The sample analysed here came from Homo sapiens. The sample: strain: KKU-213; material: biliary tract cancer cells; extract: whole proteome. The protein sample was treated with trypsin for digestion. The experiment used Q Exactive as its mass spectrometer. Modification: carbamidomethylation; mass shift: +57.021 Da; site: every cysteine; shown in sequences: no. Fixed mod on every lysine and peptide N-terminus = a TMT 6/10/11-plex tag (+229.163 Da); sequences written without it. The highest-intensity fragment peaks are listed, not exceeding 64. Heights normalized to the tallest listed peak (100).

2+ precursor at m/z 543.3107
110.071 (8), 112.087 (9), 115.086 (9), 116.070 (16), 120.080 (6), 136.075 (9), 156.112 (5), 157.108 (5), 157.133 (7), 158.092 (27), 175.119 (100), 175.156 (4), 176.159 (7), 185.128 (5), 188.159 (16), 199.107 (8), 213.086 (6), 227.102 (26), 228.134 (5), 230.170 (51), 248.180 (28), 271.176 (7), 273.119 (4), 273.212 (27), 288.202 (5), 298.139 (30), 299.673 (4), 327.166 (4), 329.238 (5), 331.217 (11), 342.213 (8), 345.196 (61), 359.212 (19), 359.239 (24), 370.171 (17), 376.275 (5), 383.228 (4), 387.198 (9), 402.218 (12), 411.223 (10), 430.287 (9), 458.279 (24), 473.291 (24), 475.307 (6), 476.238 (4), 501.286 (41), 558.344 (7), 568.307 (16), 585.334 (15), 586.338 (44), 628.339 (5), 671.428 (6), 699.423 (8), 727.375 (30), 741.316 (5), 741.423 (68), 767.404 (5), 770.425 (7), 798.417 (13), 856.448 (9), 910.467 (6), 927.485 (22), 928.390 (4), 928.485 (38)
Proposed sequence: N[Deamidated]GVPEALR
Reliability: 99%
PTMs: deamidation on N1 | Molecular formula: C44[13C]4H81N12[15N]O15 | Precursor mass error: -1.0 ppm | Organism: Homo sapiens | Neutral mass: 1084.607 Da | Residues the ladder does not order: P4-E5
Peak annotations: y1 175.119, y7 741.423, b1 345.196, cleaved tag 230.170, b3 501.286, internal-PEA 298.139, b5 727.375, y1-NH3 158.092, internal-PE 227.102, y3 359.239, a3 473.291, y5-NH3 568.307, y5 585.334, b6 798.417, b2 402.218, internal-PEAL 411.223, Imm-R-NH3 112.087, y3-NH3 342.213, internal-PE-CO 199.107, internal-AL-CO 157.133, a6 770.425, y2-NH3 271.176, internal-AL 185.128, y2 288.202, y1-H2O 157.108